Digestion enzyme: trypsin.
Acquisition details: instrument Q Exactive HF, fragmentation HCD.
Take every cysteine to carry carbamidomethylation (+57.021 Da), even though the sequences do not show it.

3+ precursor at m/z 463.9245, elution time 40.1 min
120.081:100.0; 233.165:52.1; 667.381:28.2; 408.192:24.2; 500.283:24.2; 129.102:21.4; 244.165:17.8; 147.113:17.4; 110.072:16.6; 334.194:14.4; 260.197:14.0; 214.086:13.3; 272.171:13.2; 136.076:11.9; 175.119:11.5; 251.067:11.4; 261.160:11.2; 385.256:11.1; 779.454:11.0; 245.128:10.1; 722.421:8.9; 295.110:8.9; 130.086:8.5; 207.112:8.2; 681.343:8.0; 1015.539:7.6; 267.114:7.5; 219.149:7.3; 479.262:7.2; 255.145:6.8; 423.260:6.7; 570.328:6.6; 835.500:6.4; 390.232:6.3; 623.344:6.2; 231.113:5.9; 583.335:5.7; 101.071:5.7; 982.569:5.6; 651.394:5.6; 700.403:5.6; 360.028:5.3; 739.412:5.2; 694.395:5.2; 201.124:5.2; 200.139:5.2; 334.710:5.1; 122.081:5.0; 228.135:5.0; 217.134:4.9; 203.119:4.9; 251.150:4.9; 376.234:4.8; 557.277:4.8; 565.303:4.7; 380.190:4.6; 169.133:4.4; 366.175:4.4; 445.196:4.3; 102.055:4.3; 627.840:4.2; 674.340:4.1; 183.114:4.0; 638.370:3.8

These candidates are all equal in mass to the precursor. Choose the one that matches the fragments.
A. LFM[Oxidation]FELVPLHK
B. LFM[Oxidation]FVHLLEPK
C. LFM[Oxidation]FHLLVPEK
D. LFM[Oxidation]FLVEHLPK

(D)
b and y ion matches: 6 for A, 7 for B, 6 for C and 9 for D.

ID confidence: near certain
Peak labels: immonium E 102.06, immonium H 110.07, immonium F 120.08, y1-H2O+ 129.10, y1-NH3+ 130.09, y1+ 147.11, a2+ 233.17, y2+ 244.17, int HL 251.15, b2+ 261.16, int FM[Oxidation]-CO 267.11, int FM[Oxidation] 295.11, int VEH 366.18, int EHL 380.19, b3+ 408.19, int LVEH 479.26, y9++ 565.30, y5+ 623.34, y6+ 722.42, y7+ 835.50, y8+ 982.57